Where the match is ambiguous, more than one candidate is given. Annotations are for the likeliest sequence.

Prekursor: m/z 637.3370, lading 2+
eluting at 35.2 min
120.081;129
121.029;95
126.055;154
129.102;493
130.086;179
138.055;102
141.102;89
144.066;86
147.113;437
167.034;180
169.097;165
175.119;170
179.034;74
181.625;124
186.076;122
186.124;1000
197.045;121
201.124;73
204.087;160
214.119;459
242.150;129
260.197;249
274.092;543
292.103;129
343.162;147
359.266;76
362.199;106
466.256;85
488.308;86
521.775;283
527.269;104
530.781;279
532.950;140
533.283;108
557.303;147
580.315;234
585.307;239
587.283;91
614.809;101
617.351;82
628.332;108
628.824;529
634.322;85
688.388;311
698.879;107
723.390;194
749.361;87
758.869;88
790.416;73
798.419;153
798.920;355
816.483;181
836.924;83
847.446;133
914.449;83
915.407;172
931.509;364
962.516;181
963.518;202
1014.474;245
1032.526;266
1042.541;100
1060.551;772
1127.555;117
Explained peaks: 147.113 is y1; 260.197 is y2; 359.266 is y3; 488.308 is y4; 617.351 is y5; 688.388 is y6; 816.483 is y7; 931.509 is y8; 466.256 is y8^2+; 1060.551 is y9; 530.781 is y9^2+; 580.315 is y10^2+; 214.119 is b2; 343.162 is b3; 915.407 is b8; 1014.474 is b9; 1127.555 is b10; 129.102 is y1-H2O; 130.086 is y1-NH3; 1042.541 is y9-H2O; 521.775 is y9-H2O^2+; 186.124 is a2; 628.332 is prec-H2O^2+; 628.824 is prec-NH3^2+
Possible identities:
1) NVEDKAEEVIK (0.99)
Modifications: none
Formula: C54H92N14O21
Calculated monoisotopic mass: 1272.6561 Da
Mass error: +2.6 ppm
Intensity explained: 55%

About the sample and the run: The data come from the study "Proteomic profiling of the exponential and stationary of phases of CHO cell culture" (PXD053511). The sample is from Cricetulus griseus. Sample details: strain: CHO-K1GS (non-antibody producing); material: cell pellet; medium: CD FortiCHO with 4 mM L-glutamine; treatment: cycloheximide before harvest; dose: 100 µg/ml for 5 min; time: 96 h (exponential phase). The peptides result from digestion with trypsin. Fragmentation: HCD; instrument: Orbitrap Eclipse.